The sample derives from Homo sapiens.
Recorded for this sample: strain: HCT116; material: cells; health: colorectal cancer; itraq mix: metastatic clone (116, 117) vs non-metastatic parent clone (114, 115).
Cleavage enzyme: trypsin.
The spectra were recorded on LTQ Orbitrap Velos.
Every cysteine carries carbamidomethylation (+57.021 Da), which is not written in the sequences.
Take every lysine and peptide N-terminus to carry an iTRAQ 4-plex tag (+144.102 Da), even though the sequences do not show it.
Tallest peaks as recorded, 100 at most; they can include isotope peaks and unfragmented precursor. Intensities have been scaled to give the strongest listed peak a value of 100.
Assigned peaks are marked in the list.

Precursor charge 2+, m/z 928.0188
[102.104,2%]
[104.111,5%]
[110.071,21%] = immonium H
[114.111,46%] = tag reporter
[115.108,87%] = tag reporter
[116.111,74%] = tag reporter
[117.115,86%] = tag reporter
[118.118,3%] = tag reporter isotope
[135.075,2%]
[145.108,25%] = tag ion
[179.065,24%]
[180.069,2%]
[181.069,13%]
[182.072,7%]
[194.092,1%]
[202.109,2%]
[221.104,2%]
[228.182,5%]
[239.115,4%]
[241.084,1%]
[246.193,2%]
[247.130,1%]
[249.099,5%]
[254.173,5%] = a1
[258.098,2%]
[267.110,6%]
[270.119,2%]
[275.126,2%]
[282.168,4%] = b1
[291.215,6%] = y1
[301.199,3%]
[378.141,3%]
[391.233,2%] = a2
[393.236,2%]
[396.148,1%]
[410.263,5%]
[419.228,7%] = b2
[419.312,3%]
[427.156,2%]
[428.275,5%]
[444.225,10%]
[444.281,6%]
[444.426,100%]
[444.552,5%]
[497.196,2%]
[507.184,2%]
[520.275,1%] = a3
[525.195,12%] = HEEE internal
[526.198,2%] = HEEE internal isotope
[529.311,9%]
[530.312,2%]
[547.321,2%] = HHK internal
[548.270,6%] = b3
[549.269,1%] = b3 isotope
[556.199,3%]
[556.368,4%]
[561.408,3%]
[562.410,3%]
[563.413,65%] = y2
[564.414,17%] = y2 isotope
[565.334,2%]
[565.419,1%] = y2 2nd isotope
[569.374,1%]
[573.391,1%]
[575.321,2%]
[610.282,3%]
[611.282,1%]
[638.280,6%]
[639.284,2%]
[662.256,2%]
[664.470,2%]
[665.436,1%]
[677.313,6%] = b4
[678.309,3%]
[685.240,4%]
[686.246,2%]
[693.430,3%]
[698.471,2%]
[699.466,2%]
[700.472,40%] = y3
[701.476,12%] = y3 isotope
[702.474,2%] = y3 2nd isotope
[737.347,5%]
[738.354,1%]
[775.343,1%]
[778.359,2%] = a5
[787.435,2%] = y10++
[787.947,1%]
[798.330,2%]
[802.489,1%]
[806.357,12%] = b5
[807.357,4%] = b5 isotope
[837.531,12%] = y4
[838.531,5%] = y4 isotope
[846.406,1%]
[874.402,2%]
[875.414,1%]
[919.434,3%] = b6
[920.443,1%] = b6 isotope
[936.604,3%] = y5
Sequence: HHEEEIVHHKK
Reliability: firm
Chemical formula: C74[13C]9H131N24[15N]3O21; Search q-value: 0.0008; Source protein: ATPase inhibitor, mitochondrial (ATP5IF1, Q9UII2); Position in protein: 73-83; Species: Homo sapiens; Order taken from the database: none